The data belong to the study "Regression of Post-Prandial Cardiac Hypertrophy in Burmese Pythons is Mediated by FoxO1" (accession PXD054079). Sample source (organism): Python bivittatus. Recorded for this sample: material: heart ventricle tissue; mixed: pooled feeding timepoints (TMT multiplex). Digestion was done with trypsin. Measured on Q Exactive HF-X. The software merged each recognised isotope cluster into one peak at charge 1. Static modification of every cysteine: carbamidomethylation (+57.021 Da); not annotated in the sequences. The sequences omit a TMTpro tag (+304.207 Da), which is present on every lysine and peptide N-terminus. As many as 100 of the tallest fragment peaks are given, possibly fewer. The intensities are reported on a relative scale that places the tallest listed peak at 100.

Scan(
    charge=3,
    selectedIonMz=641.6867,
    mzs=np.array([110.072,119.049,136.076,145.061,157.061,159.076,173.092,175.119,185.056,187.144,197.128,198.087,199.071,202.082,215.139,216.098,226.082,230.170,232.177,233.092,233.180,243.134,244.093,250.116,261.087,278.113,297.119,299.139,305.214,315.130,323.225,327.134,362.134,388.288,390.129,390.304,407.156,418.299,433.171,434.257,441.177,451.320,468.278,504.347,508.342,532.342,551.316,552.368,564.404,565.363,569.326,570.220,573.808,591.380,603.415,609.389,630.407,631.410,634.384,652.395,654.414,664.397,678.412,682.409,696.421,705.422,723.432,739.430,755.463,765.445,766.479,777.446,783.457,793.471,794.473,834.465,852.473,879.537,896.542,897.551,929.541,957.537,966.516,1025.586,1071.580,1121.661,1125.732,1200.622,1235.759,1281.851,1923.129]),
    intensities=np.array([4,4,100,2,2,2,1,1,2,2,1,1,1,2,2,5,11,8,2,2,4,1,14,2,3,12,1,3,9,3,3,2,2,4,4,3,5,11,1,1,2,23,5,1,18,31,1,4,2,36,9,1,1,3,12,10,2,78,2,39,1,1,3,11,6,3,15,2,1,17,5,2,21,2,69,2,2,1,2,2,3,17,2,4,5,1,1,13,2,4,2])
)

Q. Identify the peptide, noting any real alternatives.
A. INVYYNEASGGK
Probability correct: 0.99

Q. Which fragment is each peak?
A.
136.076,imm Y
145.061,int(SG)
159.076,int(AS)
198.087,int(ASG-H2O)
202.082,int(SGG)
216.098,int(ASG)
226.082,int(NE-H2O)
244.093,int(NE)
278.113,int(YN)
297.119,int(NEA-H2O)
299.139,int(YY-CO)
305.214,intact tag
315.130,int(NEA)
327.134,int(YY)
390.304,a1
407.156,int(YNE)
418.299,b1
441.177,int(YYN)
451.320,y1
504.347,a2
508.342,y2
532.342,b2
565.363,y3
570.220,int(YYNE)
603.415,a3
631.410,b3
634.384,y4-H2O
652.395,y4
705.422,y5-H2O
723.432,y5
766.479,a4
777.446,b4-NH3
794.473,b4
834.465,y6-H2O
852.473,y6
929.541,a5
957.537,b5
966.516,y7
1071.580,b6
1200.622,b7

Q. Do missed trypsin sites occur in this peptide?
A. Missed cleavages: none.

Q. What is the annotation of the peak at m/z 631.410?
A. The annotation at m/z 631.410 is b3, which stands for the first 3 residues (INV), charge 1+.